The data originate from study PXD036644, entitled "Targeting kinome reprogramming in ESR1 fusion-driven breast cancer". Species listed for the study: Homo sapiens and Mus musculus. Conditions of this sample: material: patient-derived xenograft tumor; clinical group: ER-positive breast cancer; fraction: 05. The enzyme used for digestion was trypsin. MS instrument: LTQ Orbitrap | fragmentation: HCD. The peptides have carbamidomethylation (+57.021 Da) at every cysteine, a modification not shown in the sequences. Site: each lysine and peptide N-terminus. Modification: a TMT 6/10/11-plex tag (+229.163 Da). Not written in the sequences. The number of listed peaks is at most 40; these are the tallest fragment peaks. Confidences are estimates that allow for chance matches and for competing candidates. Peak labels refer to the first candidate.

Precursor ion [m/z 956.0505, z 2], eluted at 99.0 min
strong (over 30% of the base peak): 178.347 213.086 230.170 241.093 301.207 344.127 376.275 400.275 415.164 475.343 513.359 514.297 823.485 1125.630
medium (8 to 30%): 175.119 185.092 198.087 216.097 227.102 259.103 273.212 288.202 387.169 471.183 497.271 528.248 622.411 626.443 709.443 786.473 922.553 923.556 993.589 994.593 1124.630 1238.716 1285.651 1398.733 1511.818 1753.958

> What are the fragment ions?
175.12 [y1 +R] | 288.20 [y2 +L] | 514.30 [y4 +PE] | 1125.63 [y10] | 1285.65 [y11 +C] | 1398.73 [y12 +I] | 1511.82 [y13 +L] | 301.21 [b1 +A] | 400.28 [b2 +V] | 513.36 [b3 +L] | 626.44 [b4 +I] | 786.47 [b5 +C] | 497.27 [y4-NH3] | 273.21 [a1] | 230.17 [tag ion]

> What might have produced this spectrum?
1. AVLICLAQLGEPELR: 99%

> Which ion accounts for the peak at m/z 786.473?
What appears at m/z 786.473 is b5, namely the first 5 residues (AVLIC), charge 1+.

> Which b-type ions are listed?
b1, b2, b3, b4 and b5.

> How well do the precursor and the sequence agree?
Since the calculated m/z is 956.0504, the error works out to +0.1 ppm.

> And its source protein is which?
Telomere length regulation protein TEL2 homolog (TELO2, Q9Y4R8, Homo sapiens), residues 363 to 377.